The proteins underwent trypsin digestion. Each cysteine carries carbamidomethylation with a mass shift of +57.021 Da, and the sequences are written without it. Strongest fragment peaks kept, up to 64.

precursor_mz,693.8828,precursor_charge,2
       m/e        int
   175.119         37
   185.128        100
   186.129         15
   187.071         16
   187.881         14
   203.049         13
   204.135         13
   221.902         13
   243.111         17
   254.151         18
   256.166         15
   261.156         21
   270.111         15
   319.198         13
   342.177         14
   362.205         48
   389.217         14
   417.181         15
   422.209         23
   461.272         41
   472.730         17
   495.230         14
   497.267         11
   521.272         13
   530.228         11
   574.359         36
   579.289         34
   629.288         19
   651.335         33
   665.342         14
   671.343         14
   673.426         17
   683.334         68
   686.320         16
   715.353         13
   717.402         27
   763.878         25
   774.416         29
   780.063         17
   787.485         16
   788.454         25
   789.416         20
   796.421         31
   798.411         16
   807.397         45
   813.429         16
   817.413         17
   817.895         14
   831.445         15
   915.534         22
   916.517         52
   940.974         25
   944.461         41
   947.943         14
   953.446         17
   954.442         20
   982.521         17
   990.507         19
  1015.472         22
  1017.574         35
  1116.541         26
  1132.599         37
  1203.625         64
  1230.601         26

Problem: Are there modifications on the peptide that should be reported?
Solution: No, nothing to report.

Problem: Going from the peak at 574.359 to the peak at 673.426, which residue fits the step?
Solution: Observed difference: 99.067. Matching residue: valine (V). Residue mass: 99.068.

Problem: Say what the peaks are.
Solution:
y2 +GK	204.135
y3 +G	261.156
y4 +T	362.205
y5 +V	461.272
y6 +I	574.359
y7 +V	673.426
y10 +GAN	915.534
b2 +AI	185.128
b3 +A	256.166
int(GAN)	243.111
int(GANV)	342.177

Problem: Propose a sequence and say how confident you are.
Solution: AIADTGANVIVTGGK
Posterior probability: 0.99

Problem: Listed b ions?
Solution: b2 and b3.